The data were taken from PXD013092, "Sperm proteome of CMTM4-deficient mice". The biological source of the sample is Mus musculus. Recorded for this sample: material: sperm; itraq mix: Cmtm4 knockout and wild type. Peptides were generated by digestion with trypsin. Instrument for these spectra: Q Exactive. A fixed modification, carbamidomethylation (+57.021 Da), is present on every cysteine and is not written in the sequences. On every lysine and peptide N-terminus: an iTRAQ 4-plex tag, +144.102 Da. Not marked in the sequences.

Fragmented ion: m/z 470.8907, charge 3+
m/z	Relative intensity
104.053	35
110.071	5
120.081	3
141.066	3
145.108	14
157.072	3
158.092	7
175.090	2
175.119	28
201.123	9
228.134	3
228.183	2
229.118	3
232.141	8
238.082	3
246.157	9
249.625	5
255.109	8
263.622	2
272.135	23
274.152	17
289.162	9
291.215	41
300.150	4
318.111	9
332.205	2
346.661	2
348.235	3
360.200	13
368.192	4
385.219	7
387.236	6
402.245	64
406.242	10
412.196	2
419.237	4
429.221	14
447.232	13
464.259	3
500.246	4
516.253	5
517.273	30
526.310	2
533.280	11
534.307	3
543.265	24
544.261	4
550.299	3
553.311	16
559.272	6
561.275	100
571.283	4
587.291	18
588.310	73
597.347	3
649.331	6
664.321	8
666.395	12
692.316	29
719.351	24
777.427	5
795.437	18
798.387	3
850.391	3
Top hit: SQSNMMADINR (prob. 99%)
PTMs: only the fixed ones
Monoisotopic mass: 1409.6513 Da
Matched intensity: 70%
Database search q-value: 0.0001
Order taken from the database: none
Peak labels:
104.05	M immonium
145.11	cleaved tag
158.09	y1-NH3
175.12	y1
201.12	internal-DI-CO
228.13	internal-IN
229.12	internal-DI
232.14	b1
272.14	y2-NH3
289.16	y2
318.11	internal-MAD
332.21	a2
360.20	b2
385.22	y3-NH3
402.25	y3
419.24	a3
429.22	b3-H2O
447.23	b3
500.25	y4-NH3
517.27	y4
533.28	a4
543.27	b4-H2O
561.28	b4
571.28	y5-NH3
588.31	y5
664.32	a5
692.32	b5
719.35	y6
850.39	y7